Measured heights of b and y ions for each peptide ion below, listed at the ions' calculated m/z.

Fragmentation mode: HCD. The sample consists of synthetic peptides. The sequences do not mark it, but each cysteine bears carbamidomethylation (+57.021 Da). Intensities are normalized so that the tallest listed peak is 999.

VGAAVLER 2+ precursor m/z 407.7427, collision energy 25
> peak_mz 157.097 | I 322 | ion b2
> peak_mz 175.119 | I 51 | ion y1
> peak_mz 228.134 | I 208 | ion b3
> peak_mz 258.661 | I 27 | ion y4^2
> peak_mz 294.179 | I 13 | ion y5^2
> peak_mz 299.171 | I 144 | ion b4
> peak_mz 304.162 | I 56 | ion y2
> peak_mz 329.698 | I 28 | ion y6^2
> peak_mz 358.208 | I 7 | ion y7^2
> peak_mz 398.240 | I 35 | ion b5
> peak_mz 417.246 | I 338 | ion y3
> peak_mz 511.324 | I 5 | ion b6
> peak_mz 516.314 | I 417 | ion y4
> peak_mz 587.351 | I 419 | ion y5
> peak_mz 640.366 | I 3 | ion b7
> peak_mz 658.388 | I 391 | ion y6
> peak_mz 715.410 | I 999 | ion y7

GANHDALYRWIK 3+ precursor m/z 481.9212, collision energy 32
> peak_mz 129.066 | I 370 | ion b2
> peak_mz 147.113 | I 999 | ion y1
> peak_mz 243.109 | I 71 | ion b3
> peak_mz 260.197 | I 90 | ion y2
> peak_mz 380.168 | I 78 | ion b4
> peak_mz 383.224 | I 89 | ion y5^2
> peak_mz 439.766 | I 61 | ion y6^2
> peak_mz 446.276 | I 73 | ion y3
> peak_mz 475.285 | I 344 | ion y7^2
> peak_mz 495.195 | I 180 | ion b5
> peak_mz 499.744 | I 784 | ion b9^2
> peak_mz 532.798 | I 417 | ion y8^2
> peak_mz 566.232 | I 258 | ion b6
> peak_mz 592.783 | I 758 | ion b10^2
> peak_mz 601.327 | I 676 | ion y9^2
> peak_mz 649.325 | I 424 | ion b11^2
> peak_mz 658.349 | I 745 | ion y10^2
> peak_mz 679.316 | I 86 | ion b7
> peak_mz 765.441 | I 222 | ion y5
> peak_mz 878.525 | I 65 | ion y6
> peak_mz 949.562 | I 96 | ion y7
> peak_mz 1064.589 | I 113 | ion y8

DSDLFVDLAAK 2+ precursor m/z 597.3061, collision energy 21
> peak_mz 147.113 | I 33 | ion y1
> peak_mz 203.066 | I 149 | ion b2
> peak_mz 218.150 | I 54 | ion y2
> peak_mz 289.187 | I 57 | ion y3
> peak_mz 318.093 | I 556 | ion b3
> peak_mz 382.221 | I 7 | ion y7^2
> peak_mz 402.271 | I 37 | ion y4
> peak_mz 431.177 | I 341 | ion b4
> peak_mz 438.763 | I 25 | ion y8^2
> peak_mz 496.277 | I 26 | ion y9^2
> peak_mz 517.298 | I 198 | ion y5
> peak_mz 539.793 | I 13 | ion y10^2
> peak_mz 578.246 | I 187 | ion b5
> peak_mz 616.366 | I 586 | ion y6
> peak_mz 677.314 | I 57 | ion b6
> peak_mz 763.435 | I 999 | ion y7
> peak_mz 792.341 | I 8 | ion b7
> peak_mz 876.519 | I 180 | ion y8
> peak_mz 905.425 | I 17 | ion b8
> peak_mz 976.462 | I 26 | ion b9
> peak_mz 991.546 | I 195 | ion y9
> peak_mz 1047.499 | I 8 | ion b10

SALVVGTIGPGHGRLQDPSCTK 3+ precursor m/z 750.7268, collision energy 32
> peak_mz 147.113 | I 74 | ion y1
> peak_mz 159.076 | I 184 | ion b2
> peak_mz 248.160 | I 50 | ion y2
> peak_mz 272.160 | I 784 | ion b3
> peak_mz 371.229 | I 414 | ion b4
> peak_mz 408.191 | I 83 | ion y3
> peak_mz 470.297 | I 41 | ion b5
> peak_mz 592.276 | I 999 | ion y5
> peak_mz 649.817 | I 67 | ion y11^2
> peak_mz 707.303 | I 50 | ion y6
> peak_mz 726.854 | I 295 | ion y13^2
> peak_mz 755.365 | I 596 | ion y14^2
> peak_mz 811.907 | I 177 | ion y15^2
> peak_mz 862.431 | I 138 | ion y16^2
> peak_mz 890.942 | I 869 | ion y17^2
> peak_mz 940.476 | I 743 | ion y18^2
> peak_mz 990.010 | I 182 | ion y19^2
> peak_mz 1452.701 | I 42 | ion y13
> peak_mz 1509.723 | I 67 | ion y14

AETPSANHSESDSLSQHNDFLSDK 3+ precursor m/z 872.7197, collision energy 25
> peak_mz 147.113 | I 165 | ion y1
> peak_mz 201.087 | I 542 | ion b2
> peak_mz 262.140 | I 74 | ion y2
> peak_mz 302.135 | I 288 | ion b3
> peak_mz 349.172 | I 159 | ion y3
> peak_mz 462.256 | I 88 | ion y4
> peak_mz 488.230 | I 122 | ion y8^2
> peak_mz 557.257 | I 29 | ion b6
> peak_mz 595.775 | I 192 | ion y10^2
> peak_mz 609.324 | I 154 | ion y5
> peak_mz 652.318 | I 48 | ion y11^2
> peak_mz 657.266 | I 57 | ion b13^2
> peak_mz 671.299 | I 46 | ion b7
> peak_mz 695.833 | I 360 | ion y12^2
> peak_mz 724.351 | I 53 | ion y6
> peak_mz 757.324 | I 33 | ion b15^2
> peak_mz 796.863 | I 74 | ion y14^2
> peak_mz 808.358 | I 42 | ion b8
> peak_mz 838.394 | I 188 | ion y7
> peak_mz 861.384 | I 233 | ion y15^2
> peak_mz 889.882 | I 50 | ion b17^2
> peak_mz 904.900 | I 182 | ion y16^2
> peak_mz 946.904 | I 39 | ion b18^2
> peak_mz 973.430 | I 182 | ion y17^2
> peak_mz 975.453 | I 183 | ion y8
> peak_mz 1004.417 | I 165 | ion b19^2
> peak_mz 1024.433 | I 34 | ion b10
> peak_mz 1030.451 | I 249 | ion y18^2
> peak_mz 1065.970 | I 67 | ion y19^2
> peak_mz 1077.952 | I 57 | ion b20^2
> peak_mz 1103.512 | I 81 | ion y9
> peak_mz 1109.486 | I 190 | ion y20^2
> peak_mz 1134.494 | I 168 | ion b21^2
> peak_mz 1158.012 | I 999 | ion y21^2
> peak_mz 1178.010 | I 41 | ion b22^2
> peak_mz 1190.544 | I 164 | ion y10
> peak_mz 1208.536 | I 219 | ion y22^2
> peak_mz 1226.492 | I 120 | ion b12
> peak_mz 1235.523 | I 103 | ion b23^2
> peak_mz 1390.660 | I 33 | ion y12
> peak_mz 1426.608 | I 56 | ion b14
> peak_mz 1513.640 | I 38 | ion b15
> peak_mz 1641.699 | I 32 | ion b16

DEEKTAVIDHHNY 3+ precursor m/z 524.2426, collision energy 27
> peak_mz 182.081 | I 466 | ion y1
> peak_mz 245.077 | I 628 | ion b2
> peak_mz 285.625 | I 342 | ion y4^2
> peak_mz 296.124 | I 350 | ion y2
> peak_mz 302.135 | I 16 | ion b5^2
> peak_mz 337.653 | I 86 | ion b6^2
> peak_mz 343.138 | I 244 | ion y5^2
> peak_mz 374.119 | I 172 | ion b3
> peak_mz 387.187 | I 103 | ion b7^2
> peak_mz 399.680 | I 621 | ion y6^2
> peak_mz 433.183 | I 356 | ion y3
> peak_mz 443.729 | I 26 | ion b8^2
> peak_mz 449.214 | I 209 | ion y7^2
> peak_mz 484.733 | I 78 | ion y8^2
> peak_mz 502.214 | I 79 | ion b4
> peak_mz 535.257 | I 375 | ion y9^2
> peak_mz 569.772 | I 88 | ion b10^2
> peak_mz 570.242 | I 491 | ion y4
> peak_mz 599.304 | I 401 | ion y10^2
> peak_mz 603.262 | I 119 | ion b5
> peak_mz 638.302 | I 510 | ion b11^2
> peak_mz 663.826 | I 796 | ion y11^2
> peak_mz 674.299 | I 897 | ion b6
> peak_mz 685.269 | I 999 | ion y5
> peak_mz 695.323 | I 478 | ion b12^2
> peak_mz 728.347 | I 56 | ion y12^2
> peak_mz 773.368 | I 896 | ion b7
> peak_mz 798.353 | I 625 | ion y6
> peak_mz 886.452 | I 54 | ion b8
> peak_mz 897.421 | I 76 | ion y7
> peak_mz 968.458 | I 43 | ion y8
> peak_mz 1001.479 | I 110 | ion b9
> peak_mz 1069.506 | I 58 | ion y9
> peak_mz 1138.537 | I 106 | ion b10

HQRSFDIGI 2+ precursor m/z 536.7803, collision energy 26
> peak_mz 132.102 | I 75 | ion y1
> peak_mz 189.123 | I 190 | ion y2
> peak_mz 255.133 | I 3 | ion b4^2
> peak_mz 266.125 | I 71 | ion b2
> peak_mz 302.207 | I 64 | ion y3
> peak_mz 328.667 | I 14 | ion b5^2
> peak_mz 386.180 | I 999 | ion b6^2
> peak_mz 417.234 | I 7 | ion y4
> peak_mz 422.226 | I 27 | ion b3
> peak_mz 442.722 | I 742 | ion b7^2
> peak_mz 468.251 | I 3 | ion y8^2
> peak_mz 471.233 | I 662 | ion b8^2
> peak_mz 509.258 | I 14 | ion b4
> peak_mz 656.326 | I 40 | ion b5
> peak_mz 771.353 | I 313 | ion b6
> peak_mz 807.436 | I 141 | ion y7
> peak_mz 884.437 | I 195 | ion b7
> peak_mz 935.495 | I 244 | ion y8
> peak_mz 941.459 | I 139 | ion b8

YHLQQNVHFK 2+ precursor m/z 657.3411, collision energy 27
> peak_mz 147.113 | I 43 | ion y1
> peak_mz 294.181 | I 235 | ion y2
> peak_mz 301.130 | I 999 | ion b2
> peak_mz 414.214 | I 363 | ion b3
> peak_mz 431.240 | I 205 | ion y3
> peak_mz 507.280 | I 21 | ion y8^2
> peak_mz 510.754 | I 211 | ion b8^2
> peak_mz 530.309 | I 43 | ion y4
> peak_mz 542.272 | I 84 | ion b4
> peak_mz 575.809 | I 631 | ion y9^2
> peak_mz 584.288 | I 179 | ion b9^2
> peak_mz 644.352 | I 76 | ion y5
> peak_mz 670.331 | I 46 | ion b5
> peak_mz 772.410 | I 132 | ion y6
> peak_mz 784.374 | I 53 | ion b6
> peak_mz 883.442 | I 246 | ion b7
> peak_mz 900.469 | I 337 | ion y7
> peak_mz 1013.553 | I 910 | ion y8
> peak_mz 1020.501 | I 128 | ion b8
> peak_mz 1167.569 | I 25 | ion b9

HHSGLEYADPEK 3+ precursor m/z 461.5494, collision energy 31
> peak_mz 147.113 | I 219 | ion y1
> peak_mz 187.108 | I 30 | ion y3^2
> peak_mz 210.093 | I 73 | ion b4^2
> peak_mz 266.635 | I 31 | ion b5^2
> peak_mz 275.125 | I 277 | ion b2
> peak_mz 276.155 | I 68 | ion y2
> peak_mz 331.156 | I 192 | ion b6^2
> peak_mz 361.671 | I 75 | ion y6^2
> peak_mz 373.208 | I 999 | ion y3
> peak_mz 412.688 | I 75 | ion b7^2
> peak_mz 419.179 | I 440 | ion b4
> peak_mz 488.235 | I 196 | ion y4
> peak_mz 532.263 | I 420 | ion b5
> peak_mz 559.272 | I 418 | ion y5
> peak_mz 661.305 | I 453 | ion b6
> peak_mz 722.336 | I 389 | ion y6
> peak_mz 824.369 | I 73 | ion b7
> peak_mz 851.378 | I 114 | ion y7